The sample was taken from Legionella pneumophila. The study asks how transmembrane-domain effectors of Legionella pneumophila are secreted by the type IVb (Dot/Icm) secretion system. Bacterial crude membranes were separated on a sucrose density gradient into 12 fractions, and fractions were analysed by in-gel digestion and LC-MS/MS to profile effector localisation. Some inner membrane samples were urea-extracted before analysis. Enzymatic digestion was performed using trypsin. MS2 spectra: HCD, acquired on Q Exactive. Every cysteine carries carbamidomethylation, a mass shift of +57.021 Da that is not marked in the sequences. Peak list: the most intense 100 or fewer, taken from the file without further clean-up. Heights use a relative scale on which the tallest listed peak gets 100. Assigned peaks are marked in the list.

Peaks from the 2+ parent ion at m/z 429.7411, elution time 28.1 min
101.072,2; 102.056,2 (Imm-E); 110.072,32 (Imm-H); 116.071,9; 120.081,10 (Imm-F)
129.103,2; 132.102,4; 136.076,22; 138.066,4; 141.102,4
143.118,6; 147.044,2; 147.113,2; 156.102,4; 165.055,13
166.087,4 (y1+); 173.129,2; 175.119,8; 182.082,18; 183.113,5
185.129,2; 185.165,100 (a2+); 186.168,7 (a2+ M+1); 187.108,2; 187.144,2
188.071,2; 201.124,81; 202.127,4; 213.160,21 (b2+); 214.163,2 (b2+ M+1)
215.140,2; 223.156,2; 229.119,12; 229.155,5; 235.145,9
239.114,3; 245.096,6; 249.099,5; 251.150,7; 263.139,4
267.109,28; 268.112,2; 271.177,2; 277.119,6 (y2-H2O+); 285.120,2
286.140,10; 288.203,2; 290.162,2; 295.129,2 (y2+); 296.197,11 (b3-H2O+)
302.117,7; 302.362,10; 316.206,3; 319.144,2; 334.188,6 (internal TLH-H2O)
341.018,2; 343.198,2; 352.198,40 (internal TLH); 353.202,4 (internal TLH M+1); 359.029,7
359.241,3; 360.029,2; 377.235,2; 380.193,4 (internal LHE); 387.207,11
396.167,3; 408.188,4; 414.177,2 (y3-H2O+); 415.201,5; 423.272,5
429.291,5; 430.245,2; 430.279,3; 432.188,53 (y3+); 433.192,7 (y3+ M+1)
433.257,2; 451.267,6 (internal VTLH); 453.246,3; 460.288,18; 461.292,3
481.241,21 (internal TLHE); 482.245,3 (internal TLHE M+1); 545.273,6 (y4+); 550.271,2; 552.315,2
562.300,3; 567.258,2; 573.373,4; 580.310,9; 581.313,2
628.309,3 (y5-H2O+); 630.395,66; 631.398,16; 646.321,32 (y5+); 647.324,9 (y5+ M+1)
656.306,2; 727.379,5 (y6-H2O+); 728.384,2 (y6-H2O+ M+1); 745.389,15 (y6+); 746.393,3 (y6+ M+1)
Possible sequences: {"IVTLHEF": "99%"}
Mods: none
Formula: C41H63N9O11
Cleavages seen: 6 of 6
Observed mass: 857.468 Da
Cleavage: one end was not made by the enzyme
Order not shown by the fragments: none